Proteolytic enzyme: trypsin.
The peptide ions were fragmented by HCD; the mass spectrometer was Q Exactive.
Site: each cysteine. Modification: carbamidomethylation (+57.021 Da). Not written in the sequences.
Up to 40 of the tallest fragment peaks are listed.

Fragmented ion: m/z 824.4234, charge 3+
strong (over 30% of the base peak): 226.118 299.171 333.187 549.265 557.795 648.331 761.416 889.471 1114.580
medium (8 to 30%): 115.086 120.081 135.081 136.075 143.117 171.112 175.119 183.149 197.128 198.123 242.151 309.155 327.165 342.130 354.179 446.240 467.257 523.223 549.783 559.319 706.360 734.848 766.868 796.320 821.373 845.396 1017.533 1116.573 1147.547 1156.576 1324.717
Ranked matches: {"GLQFIM[Oxidation]DPQTPLPQQIVTDGTR": "fairly confident"}
Modified residues: oxidation on M6
Bond coverage: 15 of 21
Neutral mass: 2470.248 Da
Stretches of unproven order: G1-L2, P8-T10, P11-L12, T18-D19, G20-T21
Assignments:
  120.081 immonium F
  143.117 a2
  171.112 b2
  175.119 y1
  198.123 int. PQ-CO
  226.118 int. PQ
  242.151 int. LQ
  299.171 b3
  309.155 int. PQT-H2O
  327.165 int. PQT
  333.187 y3
  354.179 int. PQQ
  446.240 b4
  467.257 int. LPQQ
  523.223 int. FIM[Oxidation]D
  549.265 y5
  557.795 y10^2
  559.319 b5
  648.331 y6
  706.360 b6
  761.416 y7
  821.373 b7
  889.471 y8
  1017.533 y9
  1114.580 y10
  1147.547 b10
  1324.717 y12